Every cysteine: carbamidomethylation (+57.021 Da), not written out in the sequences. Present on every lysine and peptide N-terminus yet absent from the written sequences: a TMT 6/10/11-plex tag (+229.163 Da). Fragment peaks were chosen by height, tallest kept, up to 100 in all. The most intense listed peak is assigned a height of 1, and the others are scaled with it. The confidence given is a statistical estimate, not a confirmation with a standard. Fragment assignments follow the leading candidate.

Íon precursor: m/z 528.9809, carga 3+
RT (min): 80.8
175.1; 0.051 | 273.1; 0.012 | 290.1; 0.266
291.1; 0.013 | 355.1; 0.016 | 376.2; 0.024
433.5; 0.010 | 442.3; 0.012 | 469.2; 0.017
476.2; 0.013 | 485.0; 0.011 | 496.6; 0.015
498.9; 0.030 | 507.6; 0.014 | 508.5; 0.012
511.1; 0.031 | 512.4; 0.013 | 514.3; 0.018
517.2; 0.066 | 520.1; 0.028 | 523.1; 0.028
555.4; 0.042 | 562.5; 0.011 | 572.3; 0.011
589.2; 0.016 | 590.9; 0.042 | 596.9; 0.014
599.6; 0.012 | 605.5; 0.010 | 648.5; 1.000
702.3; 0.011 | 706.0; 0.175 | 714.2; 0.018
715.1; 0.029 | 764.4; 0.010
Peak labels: y1+ +R at 175.1; y2+ +D at 290.1; b7++ at 498.9; b8++ +L at 555.4; b9++ +A at 590.9; b10++ +D at 648.5; b11++ +D at 706.0; precursor-H2O+++ at 523.1
Candidate: SRPVLTLLADDR (0.99)
Calculated mass: 1583.9198 Da
Precursor error: +0.7 ppm
Share of listed intensity explained: 78%
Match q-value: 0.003
Protein match: F-box/WD repeat-containing protein 9 (FBXW9, Q5XUX1)
Protein positions: 307-318
Taxon: Homo sapiens

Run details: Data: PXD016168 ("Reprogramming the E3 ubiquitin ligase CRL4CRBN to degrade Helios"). The sample under study is from Homo sapiens. Digestion of the proteins employed trypsin. Instrument: Orbitrap Fusion Lumos; fragmentation: CID. Fragment tolerance: 0.5 m/z.